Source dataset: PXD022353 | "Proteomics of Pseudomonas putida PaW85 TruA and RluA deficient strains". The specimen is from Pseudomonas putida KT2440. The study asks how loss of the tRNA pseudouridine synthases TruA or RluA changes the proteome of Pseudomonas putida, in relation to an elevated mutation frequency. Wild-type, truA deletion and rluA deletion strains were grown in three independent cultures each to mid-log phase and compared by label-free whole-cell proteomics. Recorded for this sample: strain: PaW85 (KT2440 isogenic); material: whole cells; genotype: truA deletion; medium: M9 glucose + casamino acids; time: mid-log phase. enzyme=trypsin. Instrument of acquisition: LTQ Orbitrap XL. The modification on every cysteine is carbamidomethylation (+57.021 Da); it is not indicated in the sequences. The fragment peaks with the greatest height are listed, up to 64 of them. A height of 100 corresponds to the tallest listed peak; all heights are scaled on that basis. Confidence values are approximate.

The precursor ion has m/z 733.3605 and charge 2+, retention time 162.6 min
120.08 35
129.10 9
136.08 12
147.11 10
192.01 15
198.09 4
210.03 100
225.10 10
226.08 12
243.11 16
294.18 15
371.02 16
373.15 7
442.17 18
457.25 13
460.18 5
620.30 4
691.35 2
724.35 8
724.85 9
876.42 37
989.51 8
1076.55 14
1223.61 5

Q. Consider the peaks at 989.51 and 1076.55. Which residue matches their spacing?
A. The gap amounts to 87.04; the matching residue is serine (S) at residue mass 87.03.

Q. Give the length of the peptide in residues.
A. It contains 12 residues.

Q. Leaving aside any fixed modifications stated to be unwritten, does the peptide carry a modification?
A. No.

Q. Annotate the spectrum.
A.
y(1) +K	147.11
y(2) +F	294.18
y(3) +Y	457.25
y(4) +Y	620.30
y(5) +A	691.35
y(7) +GQ	876.42
y(8) +I	989.51
y(9) +S	1076.55
y(10) +F	1223.61
b(2) +QN	243.11
y(1)-H2O	129.10
b(2)-H2O	225.10
b(2)-NH3	226.08
b(3)-NH3	373.15
b(4)-NH3	460.18
precursor-H2O 2+	724.35
precursor-NH3 2+	724.85
immonium F	120.08
immonium Y	136.08

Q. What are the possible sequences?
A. QNFSIGQAYYFK [99%]

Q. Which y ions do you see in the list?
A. y1, y2, y3, y4, y5, y7, y8, y9 and y10.

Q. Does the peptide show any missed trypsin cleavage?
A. Count: 0.

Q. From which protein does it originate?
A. LPS-assembly protein LptD (lptD, A5VXJ8), residues 703 to 714.